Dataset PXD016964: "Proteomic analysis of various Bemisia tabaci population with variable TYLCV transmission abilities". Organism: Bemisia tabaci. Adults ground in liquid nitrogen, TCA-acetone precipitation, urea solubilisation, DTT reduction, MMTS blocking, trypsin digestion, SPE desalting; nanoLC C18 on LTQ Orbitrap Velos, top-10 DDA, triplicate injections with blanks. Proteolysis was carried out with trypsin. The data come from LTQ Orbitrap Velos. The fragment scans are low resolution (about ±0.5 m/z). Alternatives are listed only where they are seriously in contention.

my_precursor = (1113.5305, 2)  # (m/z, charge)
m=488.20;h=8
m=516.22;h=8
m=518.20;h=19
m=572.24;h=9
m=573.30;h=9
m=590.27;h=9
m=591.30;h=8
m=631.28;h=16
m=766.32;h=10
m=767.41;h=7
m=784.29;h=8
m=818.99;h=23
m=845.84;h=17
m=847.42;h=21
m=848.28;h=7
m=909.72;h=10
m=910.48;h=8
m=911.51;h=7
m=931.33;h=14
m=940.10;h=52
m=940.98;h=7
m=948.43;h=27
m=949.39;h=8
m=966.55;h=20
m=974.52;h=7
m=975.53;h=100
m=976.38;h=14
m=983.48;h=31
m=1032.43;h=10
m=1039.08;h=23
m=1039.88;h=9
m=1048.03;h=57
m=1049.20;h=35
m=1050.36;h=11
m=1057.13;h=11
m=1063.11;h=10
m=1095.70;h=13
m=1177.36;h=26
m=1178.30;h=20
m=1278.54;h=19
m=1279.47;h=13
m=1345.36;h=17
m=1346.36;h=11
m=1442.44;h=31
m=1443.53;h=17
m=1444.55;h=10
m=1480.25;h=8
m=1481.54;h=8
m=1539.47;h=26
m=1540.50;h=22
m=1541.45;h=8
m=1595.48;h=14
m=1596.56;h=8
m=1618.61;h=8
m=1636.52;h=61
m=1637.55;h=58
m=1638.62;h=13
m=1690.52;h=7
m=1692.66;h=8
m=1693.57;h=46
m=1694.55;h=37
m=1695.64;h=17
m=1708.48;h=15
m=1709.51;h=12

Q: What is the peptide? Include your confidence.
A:
  LYAGQGPPPPAGGDSDDLKEEL (confident)

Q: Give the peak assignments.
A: {"518.20": "y(4)", "631.28": "y(5)", "1177.36": "y(11)", "1345.36": "y(13)", "1442.44": "y(14)", "1539.47": "y(15)", "1636.52": "y(16)", "818.99": "y(16)^2", "1693.57": "y(17)", "847.42": "y(17)^2", "940.10": "y(19)^2", "975.53": "y(20)^2", "784.29": "b(8)", "1278.54": "b(14)", "1595.48": "b(17)", "1708.48": "b(18)", "983.48": "b(20)^2", "1618.61": "y(16)-H2O", "516.22": "b(5)-NH3", "766.32": "b(8)-H2O", "1690.52": "b(18)-H2O", "1048.03": "b(21)^2 or y(21)-H2O^2", "1178.30": "y(11) 13C", "1279.47": "b(14) 13C", "1346.36": "y(13) 13C", "1443.53": "y(14) 13C", "1540.50": "y(15) 13C", "1596.56": "b(17) 13C", "1637.55": "y(16) 13C", "1694.55": "y(17) 13C", "1709.51": "b(18) 13C"}

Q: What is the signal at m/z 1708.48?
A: m/z 1708.48: b(18), the first 18 residues (LYAGQGPPPPAGGDSDDL), charge 1+.